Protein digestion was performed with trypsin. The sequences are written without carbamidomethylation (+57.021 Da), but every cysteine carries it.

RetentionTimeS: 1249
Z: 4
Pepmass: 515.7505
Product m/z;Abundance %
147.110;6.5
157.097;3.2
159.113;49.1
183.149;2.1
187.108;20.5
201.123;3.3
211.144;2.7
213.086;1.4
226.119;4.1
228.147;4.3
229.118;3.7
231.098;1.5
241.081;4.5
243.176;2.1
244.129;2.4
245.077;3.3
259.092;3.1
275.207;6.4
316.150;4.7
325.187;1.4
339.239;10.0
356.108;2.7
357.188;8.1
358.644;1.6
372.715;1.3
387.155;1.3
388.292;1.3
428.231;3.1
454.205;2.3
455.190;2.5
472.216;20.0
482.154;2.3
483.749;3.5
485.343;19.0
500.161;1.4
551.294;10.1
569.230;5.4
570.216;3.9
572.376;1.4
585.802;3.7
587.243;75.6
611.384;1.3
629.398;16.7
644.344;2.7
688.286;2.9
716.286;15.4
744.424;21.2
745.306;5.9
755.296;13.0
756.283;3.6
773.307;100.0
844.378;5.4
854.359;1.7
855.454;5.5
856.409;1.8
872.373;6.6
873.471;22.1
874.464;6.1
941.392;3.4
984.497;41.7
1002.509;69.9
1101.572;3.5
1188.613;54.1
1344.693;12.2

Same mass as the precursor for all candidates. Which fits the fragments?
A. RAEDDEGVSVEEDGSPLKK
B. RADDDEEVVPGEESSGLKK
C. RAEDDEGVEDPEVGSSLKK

A

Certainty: confident
Peak identities: 147.110 = y1+ | 157.097 = GV internal | 159.113 = VS-CO internal | 183.149 = PL-CO internal | 187.108 = VS internal | 201.123 = VE-CO internal | 211.144 = PL internal | 226.119 = GVS-H2O internal | 228.147 = b2+ | 229.118 = VE internal | 231.098 = EE-CO internal | 241.081 = EE-H2O internal | 243.176 = y4++ | 244.129 = GVS internal | 245.077 = ED internal | 259.092 = EE internal | 275.207 = y2+ | 316.150 = SVE internal | 339.239 = PLK internal | 357.188 = b3+ | 358.644 = b6++ | 372.715 = y7++ | 387.155 = b7++ | 388.292 = y3+ | 428.231 = y8-H2O++ | 454.205 = b4-H2O+ | 455.190 = b4-NH3+ | 472.216 = b4+ | 485.343 = y4+ | 551.294 = y10++ | 569.230 = b5-H2O+ | 570.216 = b5-NH3+ | 572.376 = y5+ | 585.802 = y11-H2O++ | 587.243 = b5+ | 611.384 = y6-H2O+ | 629.398 = y6+ | 644.344 = y12++ | 688.286 = a6+ | 716.286 = b6+ | 744.424 = y7+ | 745.306 = a7+ | 755.296 = b7-H2O+ | 756.283 = b7-NH3+ | 773.307 = b7+ | 844.378 = a8+ | 854.359 = b8-H2O+ | 855.454 = y8-H2O+ | 872.373 = b8+ | 873.471 = y8+ | 941.392 = b9-H2O+ | 984.497 = y9-H2O+ | 1002.509 = y9+ | 1101.572 = y10+ | 1188.613 = y11+ | 1344.693 = y13+